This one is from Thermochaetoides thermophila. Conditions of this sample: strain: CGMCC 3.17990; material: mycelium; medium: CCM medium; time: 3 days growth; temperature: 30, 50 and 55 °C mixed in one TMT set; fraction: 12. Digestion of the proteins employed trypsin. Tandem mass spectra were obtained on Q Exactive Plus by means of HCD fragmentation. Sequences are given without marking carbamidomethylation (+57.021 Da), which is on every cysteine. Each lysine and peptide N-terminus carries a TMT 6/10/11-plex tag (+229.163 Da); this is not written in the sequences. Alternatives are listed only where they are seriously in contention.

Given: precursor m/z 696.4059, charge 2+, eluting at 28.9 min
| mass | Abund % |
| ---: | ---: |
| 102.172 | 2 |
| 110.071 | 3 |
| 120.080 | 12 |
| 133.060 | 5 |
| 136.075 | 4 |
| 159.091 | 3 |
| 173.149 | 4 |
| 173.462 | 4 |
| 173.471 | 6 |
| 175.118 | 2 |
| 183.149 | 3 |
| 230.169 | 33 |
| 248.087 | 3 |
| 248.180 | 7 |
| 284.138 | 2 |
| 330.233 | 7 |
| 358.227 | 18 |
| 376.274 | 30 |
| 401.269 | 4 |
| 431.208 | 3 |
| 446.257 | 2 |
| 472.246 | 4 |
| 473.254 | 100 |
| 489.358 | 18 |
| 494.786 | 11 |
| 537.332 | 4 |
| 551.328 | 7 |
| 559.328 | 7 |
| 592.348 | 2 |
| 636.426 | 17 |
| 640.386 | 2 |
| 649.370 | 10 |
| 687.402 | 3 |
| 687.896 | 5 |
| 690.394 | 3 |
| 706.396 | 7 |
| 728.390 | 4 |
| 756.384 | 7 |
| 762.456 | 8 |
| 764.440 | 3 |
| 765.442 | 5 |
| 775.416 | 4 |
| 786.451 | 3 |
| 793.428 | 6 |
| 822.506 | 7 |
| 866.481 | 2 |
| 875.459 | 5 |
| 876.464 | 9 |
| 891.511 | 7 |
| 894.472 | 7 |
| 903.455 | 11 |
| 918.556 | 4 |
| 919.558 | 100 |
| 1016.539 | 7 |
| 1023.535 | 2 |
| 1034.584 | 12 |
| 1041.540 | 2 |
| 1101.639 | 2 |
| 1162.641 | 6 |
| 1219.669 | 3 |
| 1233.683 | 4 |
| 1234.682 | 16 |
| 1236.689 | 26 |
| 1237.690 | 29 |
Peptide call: QDPWFLK (confidence 0.50); or QDPWFIK (confidence 0.50)
Neutral mass: 1390.797 Da
Ions assigned, taking the likeliest candidate: F immonium 120.08, W immonium 159.09, intact tag 230.17, int. PW 284.14, a1 330.23, b1 358.23, y1 376.27, int. PWF 431.21, b2 473.25, y2 489.36, y3 636.43, precursor-H2O^2 687.40, precursor-NH3^2 687.90, a4 728.39, b4 756.38, y4 822.51, a5 875.46, b5 903.46, y5 919.56, b6 1016.54, y6 1034.58